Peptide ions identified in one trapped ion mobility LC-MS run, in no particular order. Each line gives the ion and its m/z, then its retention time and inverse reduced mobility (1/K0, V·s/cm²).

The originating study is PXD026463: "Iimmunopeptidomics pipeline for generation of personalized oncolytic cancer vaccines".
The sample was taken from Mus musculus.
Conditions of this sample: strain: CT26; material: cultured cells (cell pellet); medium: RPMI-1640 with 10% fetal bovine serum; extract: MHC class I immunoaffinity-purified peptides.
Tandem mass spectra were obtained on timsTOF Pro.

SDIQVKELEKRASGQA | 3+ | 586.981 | 13.7 min | 0.872
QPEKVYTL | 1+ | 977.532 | 14.1 min | 1.062
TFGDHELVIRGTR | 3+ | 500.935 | 13.7 min | 0.841
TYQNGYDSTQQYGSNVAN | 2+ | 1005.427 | 15.4 min | 1.177
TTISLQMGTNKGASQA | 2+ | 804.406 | 15.9 min | 1.073
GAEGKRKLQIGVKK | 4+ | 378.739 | 2.8 min | 0.768
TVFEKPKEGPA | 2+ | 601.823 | 10.6 min | 0.936
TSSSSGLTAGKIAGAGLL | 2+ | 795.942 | 21.9 min | 1.097
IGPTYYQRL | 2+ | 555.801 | 16.8 min | 0.918
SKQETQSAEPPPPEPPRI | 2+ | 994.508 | 14.6 min | 1.188
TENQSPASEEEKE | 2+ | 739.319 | 8.6 min | 0.987
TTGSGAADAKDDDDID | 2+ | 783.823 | 10.7 min | 1.043
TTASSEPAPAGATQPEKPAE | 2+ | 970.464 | 11.8 min | 1.173
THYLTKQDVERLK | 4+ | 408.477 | 11.1 min | 0.760
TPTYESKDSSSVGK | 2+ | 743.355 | 9.2 min | 1.059
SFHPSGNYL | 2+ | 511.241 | 15.6 min | 0.852
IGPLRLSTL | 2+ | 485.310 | 22.2 min | 0.841
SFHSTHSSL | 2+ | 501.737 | 3.1 min | 0.863
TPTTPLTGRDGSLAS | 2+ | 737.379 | 15.9 min | 1.029
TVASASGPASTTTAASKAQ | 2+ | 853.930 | 10.1 min | 1.125
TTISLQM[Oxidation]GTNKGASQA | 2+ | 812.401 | 12.8 min | 1.075
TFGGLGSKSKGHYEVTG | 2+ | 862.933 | 11.8 min | 1.194
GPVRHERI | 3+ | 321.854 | 3.0 min | 0.687
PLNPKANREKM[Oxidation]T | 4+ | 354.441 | 3.5 min | 0.734
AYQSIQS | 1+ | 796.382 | 11.0 min | 1.063
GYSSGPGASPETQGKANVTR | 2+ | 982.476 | 10.0 min | 1.186
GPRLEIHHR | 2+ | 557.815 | 10.5 min | 0.924
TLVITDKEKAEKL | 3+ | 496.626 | 13.0 min | 0.820
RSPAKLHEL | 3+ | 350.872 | 3.4 min | 0.720
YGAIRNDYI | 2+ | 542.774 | 16.7 min | 0.874
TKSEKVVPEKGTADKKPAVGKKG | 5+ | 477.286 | 2.2 min | 0.831
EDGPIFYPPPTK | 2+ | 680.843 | 19.5 min | 0.979
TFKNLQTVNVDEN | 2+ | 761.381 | 16.3 min | 1.051
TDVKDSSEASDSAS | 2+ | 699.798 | 8.8 min | 0.976
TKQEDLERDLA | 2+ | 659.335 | 13.0 min | 0.985